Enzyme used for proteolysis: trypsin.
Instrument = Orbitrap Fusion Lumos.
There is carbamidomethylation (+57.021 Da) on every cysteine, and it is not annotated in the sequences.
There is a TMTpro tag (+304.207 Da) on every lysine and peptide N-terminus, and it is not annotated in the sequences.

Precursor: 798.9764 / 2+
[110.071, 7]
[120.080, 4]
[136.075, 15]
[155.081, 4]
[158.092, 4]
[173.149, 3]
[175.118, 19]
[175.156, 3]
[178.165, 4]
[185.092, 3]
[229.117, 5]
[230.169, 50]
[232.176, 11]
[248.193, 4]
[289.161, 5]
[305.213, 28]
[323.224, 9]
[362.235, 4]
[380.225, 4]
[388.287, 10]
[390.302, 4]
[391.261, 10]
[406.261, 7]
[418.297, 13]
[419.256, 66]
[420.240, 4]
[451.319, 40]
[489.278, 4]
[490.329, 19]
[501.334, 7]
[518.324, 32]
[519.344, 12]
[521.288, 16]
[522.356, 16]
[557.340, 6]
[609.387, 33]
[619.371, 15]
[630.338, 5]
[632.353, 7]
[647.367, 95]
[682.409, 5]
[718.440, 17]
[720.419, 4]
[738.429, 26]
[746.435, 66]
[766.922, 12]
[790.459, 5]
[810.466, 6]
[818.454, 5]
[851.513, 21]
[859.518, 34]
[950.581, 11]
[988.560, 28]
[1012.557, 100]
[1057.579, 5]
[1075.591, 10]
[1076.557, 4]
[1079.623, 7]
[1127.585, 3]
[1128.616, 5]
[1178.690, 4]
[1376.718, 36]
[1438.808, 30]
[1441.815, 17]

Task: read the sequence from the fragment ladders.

The 2+ precursor at m/z 798.9764 corresponds to a neutral mass of 1595.938 Da.

y series, read from the C-terminus, starting from water plus a proton (19.018):
y1 451.319: +432.301 = K(+304.21)
y2 522.356: +71.037 = A
y3 609.387: +87.031 = S
y4 738.429: +129.042 = E
y5 851.513: +113.084 = L/I
y6 950.581: +99.068 = V
y7 1079.623: +129.042 = E
y8 1178.690: +99.067 = V
Between the last y ion and the whole peptide (MH+): 418.26 = N with the terminal +304.21

b series (read from the N-terminus; start 1.007, a proton):
b1 419.256: +418.249 = N with the terminal +304.21
b2 518.324: +99.068 = V
b3 647.367: +129.043 = E
b4 746.435: +99.068 = V
b5 859.518: +113.083 = L/I
b6 988.560: +129.042 = E
b7 1075.591: +87.031 = S
Gap between the last b ion and the whole peptide (MH+, less water): 503.34 = possibly A + K(+304.21) (order not shown)

The matching peptide is NVEVIESAK; 1595.938 Da is its calculated mass. The masses do not tell L from I, so that choice is not read from the ladders.

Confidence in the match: almost certain
Peak assignments:
mz,ion
647.367,b3+
746.435,b4+
419.256,b1+
451.319,y1+
859.518,b5+
609.387,y3+
518.324,b2+
305.213,tag ion
988.560,b6+
738.429,y4+
851.513,y5+
490.329,a2+
718.440,a4+
522.356,y2+
619.371,a3+
950.581,y6+
1075.591,b7+
391.261,a1+
1079.623,y7+
229.117,internal-VE
1057.579,b7-H2O+
790.459,prec-NH3++
630.338,b3-NH3+
1128.616,b8-H2O+
720.419,y4-H2O+
1178.690,y8+